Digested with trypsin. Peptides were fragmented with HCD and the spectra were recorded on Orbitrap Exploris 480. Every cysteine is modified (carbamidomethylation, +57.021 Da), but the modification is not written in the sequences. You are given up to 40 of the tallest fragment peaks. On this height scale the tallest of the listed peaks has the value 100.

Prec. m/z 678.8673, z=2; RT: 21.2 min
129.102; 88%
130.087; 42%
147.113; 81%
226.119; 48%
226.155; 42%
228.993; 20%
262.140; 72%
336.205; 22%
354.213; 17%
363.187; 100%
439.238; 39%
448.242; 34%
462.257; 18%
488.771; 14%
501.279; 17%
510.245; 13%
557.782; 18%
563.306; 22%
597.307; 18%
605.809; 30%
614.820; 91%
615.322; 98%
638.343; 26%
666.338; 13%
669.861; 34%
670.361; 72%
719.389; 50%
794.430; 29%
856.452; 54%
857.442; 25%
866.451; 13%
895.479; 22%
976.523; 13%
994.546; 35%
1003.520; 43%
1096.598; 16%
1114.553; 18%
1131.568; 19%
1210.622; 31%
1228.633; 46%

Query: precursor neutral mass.
Evaluating 2 × (m/z − 1.00728) gives 1355.720 Da.

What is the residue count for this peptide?
Number of residues: 12.

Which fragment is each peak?
129.102 (y1-H2O); 130.087 (y1-NH3); 147.113 (y1); 226.119 (internal PQ); 226.155 (b2); 262.140 (y2); 336.205 (b3-H2O); 354.213 (b3); 363.187 (y3); 439.238 (b8-H2O 2+); 448.242 (b8 2+); 462.257 (y4); 488.771 (b9-H2O 2+); 501.279 (b4); 510.245 (internal PQFH); 557.782 (y10-NH3 2+); 563.306 (y5); 597.307 (b11-NH3 2+); 605.809 (b11 2+); 614.820 (y11 2+); 615.322 (y11 2+ iso1); 638.343 (b5); 666.338 (internal PQFHGV); 669.861 (precursor-H2O 2+); 719.389 (y7); 794.430 (b7); 856.452 (y8); 895.479 (b8); 994.546 (b9); 1003.520 (y9); 1114.553 (y10-NH3); 1210.622 (b11); 1228.633 (y11)

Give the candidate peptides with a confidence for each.
- KPQFHGVTVTDK: 99%

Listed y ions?
y1, y2, y3, y4, y5, y7, y8, y9 and y11.